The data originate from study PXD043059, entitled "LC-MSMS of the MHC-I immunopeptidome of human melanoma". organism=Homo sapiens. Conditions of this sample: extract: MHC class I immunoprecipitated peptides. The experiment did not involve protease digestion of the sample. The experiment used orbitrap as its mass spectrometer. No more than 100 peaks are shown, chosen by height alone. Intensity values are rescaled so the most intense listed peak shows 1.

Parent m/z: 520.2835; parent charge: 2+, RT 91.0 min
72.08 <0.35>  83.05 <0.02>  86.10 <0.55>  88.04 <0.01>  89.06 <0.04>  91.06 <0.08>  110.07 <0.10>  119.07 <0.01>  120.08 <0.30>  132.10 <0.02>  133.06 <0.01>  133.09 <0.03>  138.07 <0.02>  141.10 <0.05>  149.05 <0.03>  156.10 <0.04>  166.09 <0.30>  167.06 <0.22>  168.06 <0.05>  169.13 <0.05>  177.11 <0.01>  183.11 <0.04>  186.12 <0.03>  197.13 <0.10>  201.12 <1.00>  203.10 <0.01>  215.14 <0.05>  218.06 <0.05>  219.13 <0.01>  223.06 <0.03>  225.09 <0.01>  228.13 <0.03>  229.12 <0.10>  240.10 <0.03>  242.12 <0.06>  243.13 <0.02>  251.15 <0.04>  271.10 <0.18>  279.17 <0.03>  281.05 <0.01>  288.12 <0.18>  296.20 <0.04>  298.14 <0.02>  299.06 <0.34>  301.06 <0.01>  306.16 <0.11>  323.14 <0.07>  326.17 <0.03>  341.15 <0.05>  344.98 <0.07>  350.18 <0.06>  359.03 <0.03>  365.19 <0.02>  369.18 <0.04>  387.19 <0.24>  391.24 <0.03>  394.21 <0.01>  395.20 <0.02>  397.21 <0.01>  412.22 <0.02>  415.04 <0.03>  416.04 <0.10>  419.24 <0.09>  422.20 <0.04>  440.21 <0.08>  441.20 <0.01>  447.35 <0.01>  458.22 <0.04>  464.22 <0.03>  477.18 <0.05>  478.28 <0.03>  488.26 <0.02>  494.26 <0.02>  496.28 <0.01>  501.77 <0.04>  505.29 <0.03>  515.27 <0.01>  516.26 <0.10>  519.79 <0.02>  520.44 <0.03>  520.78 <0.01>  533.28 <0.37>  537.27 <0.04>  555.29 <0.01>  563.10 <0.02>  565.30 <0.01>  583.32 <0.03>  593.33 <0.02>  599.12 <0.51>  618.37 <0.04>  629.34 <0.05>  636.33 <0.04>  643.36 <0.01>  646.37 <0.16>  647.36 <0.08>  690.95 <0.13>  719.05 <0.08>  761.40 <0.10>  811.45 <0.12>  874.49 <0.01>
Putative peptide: DIPAHLNIF (0.98)
Precursor error: +2.5 ppm | Bond coverage: 5 of 8 | Taxon: Homo sapiens
Peak assignments: a2 = 201.12, Imm-L/I = 86.10, internal PAHLN = 533.28, y1 = 166.09, Imm-F = 120.08, internal PAHLNI = 646.37, y7 = 811.45, internal PAH = 306.16, Imm-H = 110.07, b5-18 = 516.26, b2 = 229.12, b7 = 761.40, internal IPAH = 419.24, b6-18 = 629.34, b3 = 326.17, y2 = 279.17, internal HLNI = 478.28, internal HLN = 365.19, b4 = 397.21, b8 = 874.49, a1 = 88.04, y5 = 643.36